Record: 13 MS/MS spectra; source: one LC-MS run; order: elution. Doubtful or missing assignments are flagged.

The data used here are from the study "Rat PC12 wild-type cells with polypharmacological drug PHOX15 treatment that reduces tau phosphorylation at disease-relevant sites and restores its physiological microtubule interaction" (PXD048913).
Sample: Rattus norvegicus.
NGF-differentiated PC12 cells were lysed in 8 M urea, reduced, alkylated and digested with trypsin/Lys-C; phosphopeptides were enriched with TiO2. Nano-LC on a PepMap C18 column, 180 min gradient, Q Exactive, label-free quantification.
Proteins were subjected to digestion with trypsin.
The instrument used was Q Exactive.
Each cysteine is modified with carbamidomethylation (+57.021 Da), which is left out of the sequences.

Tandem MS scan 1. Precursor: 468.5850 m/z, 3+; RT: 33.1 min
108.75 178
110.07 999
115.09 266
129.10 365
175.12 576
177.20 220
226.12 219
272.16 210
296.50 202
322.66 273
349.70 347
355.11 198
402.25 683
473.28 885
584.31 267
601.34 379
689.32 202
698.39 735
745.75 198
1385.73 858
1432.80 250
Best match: QSHKPQPQAGAVR
Match probability: 0.90
Elemental formula: C59H98N22O18
Monoisotopic mass: 1402.7429 Da
Bonds covered: 5 of 12
What each peak is: 175.12 is y1, 402.25 is y4, 473.28 is y5, 601.34 is y6, 698.39 is y7, 349.70 is y7++, 584.31 is y6-NH3, 226.12 is int(PQ), 110.07 is immonium H

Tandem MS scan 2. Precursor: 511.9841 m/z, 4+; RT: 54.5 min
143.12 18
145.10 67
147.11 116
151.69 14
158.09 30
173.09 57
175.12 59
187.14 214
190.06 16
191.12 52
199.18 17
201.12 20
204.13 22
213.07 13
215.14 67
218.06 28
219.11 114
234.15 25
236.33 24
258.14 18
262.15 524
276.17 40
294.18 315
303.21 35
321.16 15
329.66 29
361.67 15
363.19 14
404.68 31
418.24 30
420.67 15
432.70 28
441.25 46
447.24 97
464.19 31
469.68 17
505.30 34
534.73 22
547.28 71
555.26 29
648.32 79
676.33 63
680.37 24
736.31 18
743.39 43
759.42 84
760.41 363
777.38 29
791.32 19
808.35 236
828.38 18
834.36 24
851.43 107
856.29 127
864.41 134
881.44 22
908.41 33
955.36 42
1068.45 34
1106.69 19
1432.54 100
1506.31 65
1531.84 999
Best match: CGQEEHDVLLSTEEDRK
Match probability: 0.99
Elemental formula: C82H133N25O34S
Monoisotopic mass: 2043.9167 Da
Bonds covered: 11 of 16
What each peak is: 147.11 is y1, 303.21 is y2, 418.24 is y3, 547.28 is y4, 676.33 is y5, 777.38 is y6, 864.41 is y7, 432.70 is y7++, 218.06 is b2, 856.29 is b7, 955.36 is b8, 1068.45 is b9, 534.73 is b9++, 329.66 is y5-H2O++, 469.68 is b8-NH3++, 190.06 is a2

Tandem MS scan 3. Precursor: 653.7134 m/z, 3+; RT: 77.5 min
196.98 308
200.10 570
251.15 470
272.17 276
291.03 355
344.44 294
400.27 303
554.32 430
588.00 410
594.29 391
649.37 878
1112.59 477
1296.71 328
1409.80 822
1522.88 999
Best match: VVTHLLALYNQGHIKPR
Match probability: 0.90
Elemental formula: C90H147N27O22
Monoisotopic mass: 1958.1214 Da
Bonds covered: 6 of 16
What each peak is: 272.17 is y2, 400.27 is y3, 1112.59 is y9, 1296.71 is y11, 1409.80 is y12, 1522.88 is y13, 554.32 is b10-NH3++, 251.15 is int(HL)

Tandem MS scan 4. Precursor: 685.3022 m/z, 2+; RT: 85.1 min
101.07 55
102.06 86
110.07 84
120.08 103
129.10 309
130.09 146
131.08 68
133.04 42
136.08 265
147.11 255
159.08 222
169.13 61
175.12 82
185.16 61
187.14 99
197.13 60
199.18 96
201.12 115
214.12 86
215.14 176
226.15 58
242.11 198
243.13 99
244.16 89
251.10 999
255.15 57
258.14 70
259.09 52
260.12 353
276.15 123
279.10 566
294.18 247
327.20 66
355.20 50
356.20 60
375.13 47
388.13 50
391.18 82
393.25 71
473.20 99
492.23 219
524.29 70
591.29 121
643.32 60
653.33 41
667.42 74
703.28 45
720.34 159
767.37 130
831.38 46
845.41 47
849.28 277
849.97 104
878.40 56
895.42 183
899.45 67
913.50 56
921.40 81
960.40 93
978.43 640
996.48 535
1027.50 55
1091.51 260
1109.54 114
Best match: DYIEEEVTDEK
Match probability: 0.99
Elemental formula: C58H88N12O26
Monoisotopic mass: 1368.5933 Da
Bonds covered: 8 of 10
What each peak is: 147.11 is y1, 276.15 is y2, 391.18 is y3, 492.23 is y4, 591.29 is y5, 720.34 is y6, 978.43 is y8, 1091.51 is y9, 279.10 is b2, 129.10 is y1-H2O, 130.09 is y1-NH3, 258.14 is y2-H2O, 831.38 is y7-H2O, 251.10 is a2, 201.12 is int(VT), 215.14 is int(IE-CO), 243.13 is int(IE), 259.09 is int(EE), 388.13 is int(EEE), 102.06 is immonium E, 136.08 is immonium Y
Probably mixed in: TGTLTQNEMVFK, 2+, precursor 684.84. Ions: 159.08 is b2, 260.12 is b3, 294.18 is y2, 393.25 is y3, 524.29 is y4, 653.33 is y5, 767.37 is y6, 996.48 is y8

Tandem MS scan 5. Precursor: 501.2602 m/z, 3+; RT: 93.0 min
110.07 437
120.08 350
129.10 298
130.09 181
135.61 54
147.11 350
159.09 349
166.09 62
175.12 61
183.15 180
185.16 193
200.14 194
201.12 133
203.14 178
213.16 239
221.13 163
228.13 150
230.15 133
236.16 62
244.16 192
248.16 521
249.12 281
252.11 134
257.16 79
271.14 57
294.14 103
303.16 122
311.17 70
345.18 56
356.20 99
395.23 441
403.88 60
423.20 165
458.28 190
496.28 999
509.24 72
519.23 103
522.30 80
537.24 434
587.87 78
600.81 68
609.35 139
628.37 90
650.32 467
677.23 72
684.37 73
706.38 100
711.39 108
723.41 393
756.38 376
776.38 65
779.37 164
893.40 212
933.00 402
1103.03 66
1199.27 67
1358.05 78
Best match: DGIHNLENITFTK
Match probability: 0.99
Elemental formula: C66H104N18O22
Monoisotopic mass: 1500.7573 Da
Bonds covered: 9 of 12
What each peak is: 147.11 is y1, 248.16 is y2, 395.23 is y3, 496.28 is y4, 609.35 is y5, 723.41 is y6, 423.20 is b4, 537.24 is b5, 650.32 is b6, 779.37 is b7, 893.40 is b8, 129.10 is y1-H2O, 130.09 is y1-NH3, 230.15 is y2-H2O, 706.38 is y6-NH3, 519.23 is b5-H2O, 509.24 is a5, 200.14 is int(NL-CO), 221.13 is int(TF-CO), 228.13 is int(NL), 249.12 is int(TF), 252.11 is int(HN), 110.07 is immonium H, 120.08 is immonium F

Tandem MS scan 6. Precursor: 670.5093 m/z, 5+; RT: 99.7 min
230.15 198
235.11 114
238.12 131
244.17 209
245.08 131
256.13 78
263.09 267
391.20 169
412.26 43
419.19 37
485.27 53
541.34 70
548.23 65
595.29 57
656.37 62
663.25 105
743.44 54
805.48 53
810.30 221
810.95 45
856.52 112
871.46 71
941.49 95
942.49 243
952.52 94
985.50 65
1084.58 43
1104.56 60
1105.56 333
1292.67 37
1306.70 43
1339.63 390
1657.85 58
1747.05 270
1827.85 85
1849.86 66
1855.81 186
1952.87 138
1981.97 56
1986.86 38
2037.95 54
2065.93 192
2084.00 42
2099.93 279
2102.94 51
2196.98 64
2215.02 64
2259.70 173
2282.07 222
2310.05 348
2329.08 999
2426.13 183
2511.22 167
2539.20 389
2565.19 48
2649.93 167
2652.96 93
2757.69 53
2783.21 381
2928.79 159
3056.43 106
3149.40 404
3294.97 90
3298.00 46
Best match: TKPFPWGDGNHTLFHNPHMNPLPTGYEDE
Match probability: 0.90
Elemental formula: C152H210N40O45S
Monoisotopic mass: 3347.5094 Da
Bonds covered: 8 of 28
What each peak is: 263.09 is y2, 810.30 is y7, 230.15 is b2, 1849.86 is b16, 2084.00 is b18, 2215.02 is b19, 2329.08 is b20, 2426.13 is b21, 2539.20 is b22, 245.08 is y2-H2O, 2196.98 is b19-H2O, 2511.22 is a22, 419.19 is int(PTGY), 548.23 is int(PTGYE)

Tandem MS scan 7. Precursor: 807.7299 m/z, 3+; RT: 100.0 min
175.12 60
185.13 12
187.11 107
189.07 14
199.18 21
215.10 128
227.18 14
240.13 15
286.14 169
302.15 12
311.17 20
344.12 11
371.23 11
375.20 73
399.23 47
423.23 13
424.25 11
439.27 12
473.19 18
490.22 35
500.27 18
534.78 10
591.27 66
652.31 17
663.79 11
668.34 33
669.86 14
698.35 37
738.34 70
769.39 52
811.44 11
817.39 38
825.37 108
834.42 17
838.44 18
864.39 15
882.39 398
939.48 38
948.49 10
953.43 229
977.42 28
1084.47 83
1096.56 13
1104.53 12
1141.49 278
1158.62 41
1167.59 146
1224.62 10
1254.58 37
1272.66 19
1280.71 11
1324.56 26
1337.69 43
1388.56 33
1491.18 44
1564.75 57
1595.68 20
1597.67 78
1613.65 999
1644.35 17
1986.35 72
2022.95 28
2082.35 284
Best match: DVAITNDKPAAAIGMAGSFTDAER
Match probability: 0.99
Elemental formula: C102H165N29O37S
Monoisotopic mass: 2420.1642 Da
Bonds covered: 18 of 23
What each peak is: 175.12 is y1, 375.20 is y3, 490.22 is y4, 591.27 is y5, 738.34 is y6, 825.37 is y7, 882.39 is y8, 953.43 is y9, 1084.47 is y10, 1141.49 is y11, 1254.58 is y12, 1564.75 is y16, 2022.95 is y20, 769.39 is y23+++, 215.10 is b2, 286.14 is b3, 399.23 is b4, 500.27 is b5, 1096.56 is b11, 1167.59 is b12, 1337.69 is b14, 473.19 is y4-NH3, 864.39 is y8-H2O, 187.11 is a2, 371.23 is a4, 185.13 is int(AI), 189.07 is int(GM), 240.13 is int(PAA), 302.15 is int(IGM), 311.17 is int(PAAA)

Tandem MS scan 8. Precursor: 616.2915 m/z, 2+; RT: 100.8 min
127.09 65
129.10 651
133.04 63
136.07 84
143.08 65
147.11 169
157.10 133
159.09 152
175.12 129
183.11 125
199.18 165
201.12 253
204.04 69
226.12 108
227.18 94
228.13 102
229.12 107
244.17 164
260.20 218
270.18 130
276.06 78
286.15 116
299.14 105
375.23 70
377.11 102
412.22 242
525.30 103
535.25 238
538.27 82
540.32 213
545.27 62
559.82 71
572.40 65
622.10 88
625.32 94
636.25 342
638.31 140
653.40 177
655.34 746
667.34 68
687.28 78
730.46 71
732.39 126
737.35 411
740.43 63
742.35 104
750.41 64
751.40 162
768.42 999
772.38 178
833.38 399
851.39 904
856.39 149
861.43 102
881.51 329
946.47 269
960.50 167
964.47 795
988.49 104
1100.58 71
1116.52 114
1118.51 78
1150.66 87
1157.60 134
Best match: LDFNGFYAER
Match probability: 0.90
Elemental formula: C57H78N14O17
Monoisotopic mass: 1230.5669 Da
Bonds covered: 6 of 9
What each peak is: 175.12 is y1, 538.27 is y4, 742.35 is y6, 856.39 is y7, 1118.51 is y9, 229.12 is b2, 286.15 is y2-H2O, 201.12 is a2, 136.07 is immonium Y
Probably mixed in: DLKPSNLLLNTTCDLK, 3+, precursor 615.66. Ions: 147.11 is y1, 260.20 is y2, 375.23 is y3, 535.25 is y4, 655.34 is b6, 737.35 is y6, 768.42 is b7, 851.39 is y7, 881.51 is b8, 964.47 is y8

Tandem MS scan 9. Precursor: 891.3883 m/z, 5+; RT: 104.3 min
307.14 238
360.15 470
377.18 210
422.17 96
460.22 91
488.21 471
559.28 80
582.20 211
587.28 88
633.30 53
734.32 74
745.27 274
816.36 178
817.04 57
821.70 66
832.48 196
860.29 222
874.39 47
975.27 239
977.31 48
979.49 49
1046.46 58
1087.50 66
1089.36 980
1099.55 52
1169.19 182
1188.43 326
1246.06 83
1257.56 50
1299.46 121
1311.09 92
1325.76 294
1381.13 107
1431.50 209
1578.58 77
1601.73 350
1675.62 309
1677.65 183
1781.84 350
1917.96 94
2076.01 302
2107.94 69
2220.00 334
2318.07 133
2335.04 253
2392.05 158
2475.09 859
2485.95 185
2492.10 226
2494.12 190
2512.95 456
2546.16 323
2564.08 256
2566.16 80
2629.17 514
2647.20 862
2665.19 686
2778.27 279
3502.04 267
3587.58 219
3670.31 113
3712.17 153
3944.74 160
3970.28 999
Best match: GVSLSNHHFYDESKPFTCLDGTATIPFDQVNDDYCDCK
Match probability: 0.90
Elemental formula: C192H278N50O67S3
Monoisotopic mass: 4451.9046 Da
Bonds covered: 16 of 37
What each peak is: 307.14 is y2, 422.17 is y3, 582.20 is y4, 745.27 is y5, 860.29 is y6, 1089.36 is y8, 1188.43 is y9, 1431.50 is y11, 1578.58 is y12, 1675.62 is y13, 1257.56 is b11, 1601.73 is b14, 2220.00 is b19, 2335.04 is b20, 2392.05 is b21, 2665.19 is b24, 2778.27 is b25, 1299.46 is y10-NH3, 2475.09 is b22-H2O, 2546.16 is b23-H2O, 2647.20 is b24-H2O, 1381.13 is b25-NH3++, 360.15 is int(PFD), 488.21 is int(PFDQ), 587.28 is int(PFDQV), 734.32 is int(PFTCLD)

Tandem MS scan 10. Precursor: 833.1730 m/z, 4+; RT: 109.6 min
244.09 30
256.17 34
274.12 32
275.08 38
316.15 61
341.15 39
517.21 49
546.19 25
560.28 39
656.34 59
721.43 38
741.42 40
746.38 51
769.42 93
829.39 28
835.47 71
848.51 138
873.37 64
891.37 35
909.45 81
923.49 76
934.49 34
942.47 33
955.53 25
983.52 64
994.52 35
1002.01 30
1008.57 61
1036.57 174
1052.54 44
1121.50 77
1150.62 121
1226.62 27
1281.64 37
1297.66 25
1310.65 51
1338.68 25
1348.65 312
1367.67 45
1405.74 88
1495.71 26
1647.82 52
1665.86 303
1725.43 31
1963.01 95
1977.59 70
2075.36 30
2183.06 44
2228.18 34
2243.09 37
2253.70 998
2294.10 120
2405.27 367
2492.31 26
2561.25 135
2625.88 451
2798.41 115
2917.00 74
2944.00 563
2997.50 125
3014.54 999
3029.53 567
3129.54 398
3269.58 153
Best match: SLDPSRLPGINCGPDFTPSFANLGRPTLSSR
Match probability: 0.90
Elemental formula: C144H229N43O46S
Monoisotopic mass: 3328.6623 Da
Bonds covered: 12 of 30
What each peak is: 1405.74 is y13, 1963.01 is y18, 2294.10 is y21, 2561.25 is y24, 3014.54 is y28, 3129.54 is y29, 316.15 is b3, 656.34 is b6, 769.42 is b7, 923.49 is b9, 1036.57 is b10, 1150.62 is b11, 1310.65 is b12, 1367.67 is b13, 994.52 is b28+++, 1052.54 is b30+++, 1002.01 is y19-NH3++, 2997.50 is y28-NH3, 741.42 is a7

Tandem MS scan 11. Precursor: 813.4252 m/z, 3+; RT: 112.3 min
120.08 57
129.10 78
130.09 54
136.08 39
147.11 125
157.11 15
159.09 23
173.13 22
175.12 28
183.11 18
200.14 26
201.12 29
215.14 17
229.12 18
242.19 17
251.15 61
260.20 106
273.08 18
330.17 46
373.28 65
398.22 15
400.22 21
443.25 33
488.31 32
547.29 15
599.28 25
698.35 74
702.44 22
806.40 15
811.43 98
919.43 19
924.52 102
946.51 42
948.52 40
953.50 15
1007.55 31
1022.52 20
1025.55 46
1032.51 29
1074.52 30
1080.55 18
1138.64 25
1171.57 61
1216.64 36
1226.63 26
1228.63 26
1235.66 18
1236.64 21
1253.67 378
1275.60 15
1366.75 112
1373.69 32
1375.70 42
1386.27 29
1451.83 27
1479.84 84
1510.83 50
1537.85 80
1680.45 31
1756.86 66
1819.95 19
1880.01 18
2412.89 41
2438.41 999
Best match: TDLHPIYISVQPPSMDVLEQR
Match probability: 0.70
Competing matches: DTLSIHYLM(ox)LPHVREELIDK, probability 0.10
The evidence is split between these peptides.
What each peak is (top candidate): 175.12 is y1, 1074.52 is y9, 1171.57 is y10, 330.17 is b3, 953.50 is b8, 157.11 is y1-H2O, 1022.52 is b9-H2O, 136.08 is immonium Y
Probably mixed in: RESPEVLLTLDILK, 2+, precursor 813.48. Ions: 147.11 is y1, 260.20 is y2, 373.28 is y3, 488.31 is y4, 599.28 is b5, 698.35 is b6, 702.44 is y6, 811.43 is b7, 924.52 is b8, 1138.64 is b10, 1253.67 is b11, 1366.75 is b12, 1479.84 is b13

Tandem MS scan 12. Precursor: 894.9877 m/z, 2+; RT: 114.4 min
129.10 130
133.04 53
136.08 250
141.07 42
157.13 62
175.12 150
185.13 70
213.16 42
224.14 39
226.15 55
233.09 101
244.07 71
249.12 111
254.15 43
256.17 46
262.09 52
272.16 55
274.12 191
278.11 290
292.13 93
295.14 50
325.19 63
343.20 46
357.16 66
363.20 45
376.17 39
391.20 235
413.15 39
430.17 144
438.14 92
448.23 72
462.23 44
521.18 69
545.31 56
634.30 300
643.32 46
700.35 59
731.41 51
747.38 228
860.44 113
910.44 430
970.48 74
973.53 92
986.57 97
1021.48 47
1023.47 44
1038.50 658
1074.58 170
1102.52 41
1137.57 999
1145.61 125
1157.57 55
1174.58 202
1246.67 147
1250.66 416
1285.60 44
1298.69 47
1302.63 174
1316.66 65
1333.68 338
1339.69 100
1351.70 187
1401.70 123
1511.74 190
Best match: ALASLSTATLESVIQER
Match probability: 0.99
Elemental formula: C76H133N21O28
Monoisotopic mass: 1787.9629 Da
Bonds covered: 11 of 16
What each peak is: 175.12 is y1, 545.31 is y4, 731.41 is y6, 860.44 is y7, 973.53 is y8, 1074.58 is y9, 1246.67 is y11, 185.13 is b2, 256.17 is b3, 343.20 is b4, 1145.61 is b12, 1316.66 is y12-NH3, 325.19 is b4-H2O, 157.13 is a2
Probably mixed in: YNCTIVQYIGELCR, 2+, precursor 894.92. Ions: 278.11 is b2, 438.14 is b3, 448.23 is y3, 634.30 is y5, 747.38 is y6, 910.44 is y7, 1038.50 is y8, 1137.57 is y9, 1250.66 is y10, 1351.70 is y11, 1511.74 is y12

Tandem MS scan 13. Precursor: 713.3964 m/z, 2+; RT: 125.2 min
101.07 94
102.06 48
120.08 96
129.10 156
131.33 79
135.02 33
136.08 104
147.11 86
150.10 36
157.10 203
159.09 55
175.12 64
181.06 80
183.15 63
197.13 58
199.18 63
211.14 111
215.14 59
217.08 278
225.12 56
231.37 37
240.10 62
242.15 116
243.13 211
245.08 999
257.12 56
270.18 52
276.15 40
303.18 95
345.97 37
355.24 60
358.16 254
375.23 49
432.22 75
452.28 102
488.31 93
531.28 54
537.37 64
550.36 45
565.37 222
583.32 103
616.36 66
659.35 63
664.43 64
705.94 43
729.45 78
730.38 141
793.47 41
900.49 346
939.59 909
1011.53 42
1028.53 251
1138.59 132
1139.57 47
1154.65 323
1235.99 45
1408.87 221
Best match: DELEPLIQLVEK
Match probability: 0.99
Elemental formula: C64H108N14O22
Monoisotopic mass: 1424.7763 Da
Bonds covered: 9 of 11
What each peak is: 147.11 is y1, 276.15 is y2, 375.23 is y3, 488.31 is y4, 616.36 is y5, 729.45 is y6, 939.59 is y8, 245.08 is b2, 358.16 is b3, 129.10 is y1-H2O, 217.08 is a2, 355.24 is int(LIQ), 452.28 is int(PLIQ), 565.37 is int(PLIQL), 664.43 is int(PLIQLV), 101.07 is immonium Q, 102.06 is immonium E